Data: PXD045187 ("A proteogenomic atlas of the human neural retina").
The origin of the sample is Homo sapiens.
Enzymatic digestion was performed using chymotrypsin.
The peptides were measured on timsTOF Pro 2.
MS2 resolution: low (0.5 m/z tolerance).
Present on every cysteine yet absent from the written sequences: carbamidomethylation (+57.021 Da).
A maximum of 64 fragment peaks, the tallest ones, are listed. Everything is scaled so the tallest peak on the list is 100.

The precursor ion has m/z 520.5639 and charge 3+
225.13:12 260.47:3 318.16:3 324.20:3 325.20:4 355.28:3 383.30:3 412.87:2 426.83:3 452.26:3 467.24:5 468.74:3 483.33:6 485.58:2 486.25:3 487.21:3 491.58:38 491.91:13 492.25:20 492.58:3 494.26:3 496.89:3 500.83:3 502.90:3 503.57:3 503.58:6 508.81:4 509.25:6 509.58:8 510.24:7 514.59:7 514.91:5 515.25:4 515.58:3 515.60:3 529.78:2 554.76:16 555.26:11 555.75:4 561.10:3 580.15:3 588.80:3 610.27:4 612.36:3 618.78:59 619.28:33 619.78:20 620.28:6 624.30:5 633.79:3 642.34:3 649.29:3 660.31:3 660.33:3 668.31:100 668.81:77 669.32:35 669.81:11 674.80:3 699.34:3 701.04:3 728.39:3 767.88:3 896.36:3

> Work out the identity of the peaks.
649.29 (y5); 554.76 (y9^2); 618.78 (y10^2 +Q); 668.31 (y11^2 +V); 491.58 (y12^3 +H); 225.13 (b2 +SH); 324.20 (b3 +V); 452.26 (b4 +Q); 509.25 (b5 +G); 624.30 (b6 +D); 492.25 (b5-17)

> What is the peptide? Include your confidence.
SHVQGDRMEGQRC, probability 99%

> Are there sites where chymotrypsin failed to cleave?
No.

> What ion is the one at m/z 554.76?
For m/z 554.76, the assignment is y9^2: the last 9 residues (GDRMEGQRC), charge 2+.

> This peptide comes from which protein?
Purkinje cell protein 2 homolog (PCP2, Q8IVA1), residues 31 to 43.